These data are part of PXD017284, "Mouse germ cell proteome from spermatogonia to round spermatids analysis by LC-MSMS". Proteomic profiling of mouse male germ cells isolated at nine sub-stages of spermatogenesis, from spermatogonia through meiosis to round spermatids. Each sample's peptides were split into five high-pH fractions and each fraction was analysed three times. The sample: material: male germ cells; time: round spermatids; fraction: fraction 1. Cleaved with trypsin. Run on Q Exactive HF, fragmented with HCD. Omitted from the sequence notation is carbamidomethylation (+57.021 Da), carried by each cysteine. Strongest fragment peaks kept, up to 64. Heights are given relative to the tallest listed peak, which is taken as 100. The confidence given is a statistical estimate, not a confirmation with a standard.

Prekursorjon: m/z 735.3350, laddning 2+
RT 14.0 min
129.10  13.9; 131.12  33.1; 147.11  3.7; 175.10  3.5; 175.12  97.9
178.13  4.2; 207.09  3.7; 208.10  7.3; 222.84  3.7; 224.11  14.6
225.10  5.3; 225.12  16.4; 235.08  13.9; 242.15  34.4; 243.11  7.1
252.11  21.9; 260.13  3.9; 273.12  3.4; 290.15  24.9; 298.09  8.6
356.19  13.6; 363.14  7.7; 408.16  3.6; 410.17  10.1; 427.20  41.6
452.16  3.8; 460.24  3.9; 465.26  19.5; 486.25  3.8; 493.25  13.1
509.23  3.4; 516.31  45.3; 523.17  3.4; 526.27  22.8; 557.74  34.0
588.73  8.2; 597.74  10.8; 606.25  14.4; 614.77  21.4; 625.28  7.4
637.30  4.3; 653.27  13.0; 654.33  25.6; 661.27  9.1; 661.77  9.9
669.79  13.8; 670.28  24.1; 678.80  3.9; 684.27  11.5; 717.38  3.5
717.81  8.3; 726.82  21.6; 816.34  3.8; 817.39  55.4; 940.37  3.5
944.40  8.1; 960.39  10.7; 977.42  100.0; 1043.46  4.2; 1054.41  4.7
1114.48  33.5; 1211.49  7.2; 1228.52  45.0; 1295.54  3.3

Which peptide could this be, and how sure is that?
  LQNHCYQVHDR [almost certain, 99%]

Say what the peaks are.
175.12 (y_1) | 224.11 (int NH-28) | 225.12 (b_2-17) | 242.15 (b_2) | 243.11 (int QN) | 252.11 (int NH) | 273.12 (y_2-17) | 290.15 (y_2) | 298.09 (int HC) | 356.19 (b_3) | 410.17 (y_3-17) | 427.20 (y_3) | 452.16 (int CYQ) | 465.26 (a_4) | 493.25 (b_4) | 526.27 (y_4) | 557.74 (y_8^2) | 606.25 (y_9-17^2) | 614.77 (y_9^2) | 637.30 (y_5-17) | 653.27 (b_5) | 654.33 (y_5) | 669.79 (y_10-18^2) | 670.28 (y_10-17^2) | 678.80 (y_10^2) | 726.82 (parent-17^2) | 816.34 (b_6) | 817.39 (y_6) | 944.40 (b_7) | 960.39 (y_7-17) | 977.42 (y_7) | 1043.46 (b_8) | 1114.48 (y_8) | 1211.49 (y_9-17) | 1228.52 (y_9) | 1295.54 (b_10)

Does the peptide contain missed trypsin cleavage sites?
The peptide contains none.

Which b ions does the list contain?
b2, b3, b4, b5, b6, b7, b8 and b10.

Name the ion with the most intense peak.
m/z 977.42 is assigned as y_7, that is, the last 7 residues (CYQVHDR), charge 1+.

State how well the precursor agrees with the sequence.
The calculated m/z is 735.3388, so the error is -5.1 ppm.